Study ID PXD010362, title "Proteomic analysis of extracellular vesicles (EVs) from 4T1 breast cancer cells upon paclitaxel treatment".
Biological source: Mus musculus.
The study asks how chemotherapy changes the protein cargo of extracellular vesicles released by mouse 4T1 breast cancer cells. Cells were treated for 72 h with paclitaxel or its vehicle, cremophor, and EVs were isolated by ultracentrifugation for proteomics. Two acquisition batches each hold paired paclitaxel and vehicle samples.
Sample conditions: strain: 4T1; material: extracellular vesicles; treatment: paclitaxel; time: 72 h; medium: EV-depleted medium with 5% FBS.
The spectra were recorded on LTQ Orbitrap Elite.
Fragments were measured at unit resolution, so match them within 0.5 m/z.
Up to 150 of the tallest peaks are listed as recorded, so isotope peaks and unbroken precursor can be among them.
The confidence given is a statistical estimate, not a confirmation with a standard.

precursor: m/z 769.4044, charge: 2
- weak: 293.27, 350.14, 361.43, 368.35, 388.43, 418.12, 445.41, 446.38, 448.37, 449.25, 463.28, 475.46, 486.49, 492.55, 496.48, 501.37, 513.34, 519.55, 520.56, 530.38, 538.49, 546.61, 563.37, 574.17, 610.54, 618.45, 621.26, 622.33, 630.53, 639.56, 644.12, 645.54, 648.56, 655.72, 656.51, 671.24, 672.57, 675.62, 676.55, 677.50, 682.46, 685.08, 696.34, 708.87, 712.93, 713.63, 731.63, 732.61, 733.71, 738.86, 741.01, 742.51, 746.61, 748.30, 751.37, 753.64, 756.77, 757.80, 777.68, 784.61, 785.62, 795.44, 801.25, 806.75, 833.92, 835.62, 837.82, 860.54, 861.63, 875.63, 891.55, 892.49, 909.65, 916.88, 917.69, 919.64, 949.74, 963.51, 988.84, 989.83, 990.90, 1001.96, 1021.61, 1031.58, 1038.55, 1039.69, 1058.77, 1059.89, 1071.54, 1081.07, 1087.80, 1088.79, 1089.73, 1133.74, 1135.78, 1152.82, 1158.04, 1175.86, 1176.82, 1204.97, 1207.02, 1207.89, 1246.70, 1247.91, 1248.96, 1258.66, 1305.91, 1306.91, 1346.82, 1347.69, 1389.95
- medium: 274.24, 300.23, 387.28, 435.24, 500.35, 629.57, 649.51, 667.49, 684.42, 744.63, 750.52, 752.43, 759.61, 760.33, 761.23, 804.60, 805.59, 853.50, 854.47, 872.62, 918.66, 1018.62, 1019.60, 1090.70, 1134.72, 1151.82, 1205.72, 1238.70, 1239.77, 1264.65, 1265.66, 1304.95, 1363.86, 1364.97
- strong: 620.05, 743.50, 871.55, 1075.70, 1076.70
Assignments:
1151.82: y9+
1264.65: y10+ +I
274.24: b3+ +TTA
387.28: b4+ +I
1363.86: b12+
1133.74: y9-H2O+
1134.72: y9-NH3+
1246.70: y10-H2O+
1346.82: b12-NH3+
446.38: a5+
388.43: b4+ M+1
1135.78: y9-NH3+ M+1
1152.82: y9+ M+1
1265.66: y10+ M+1
1347.69: b12-NH3+ M+1
1364.97: b12+ M+1
ID: TTAISM(ox)RDTEKLR (very likely)
Calculated mass: 1536.7930 Da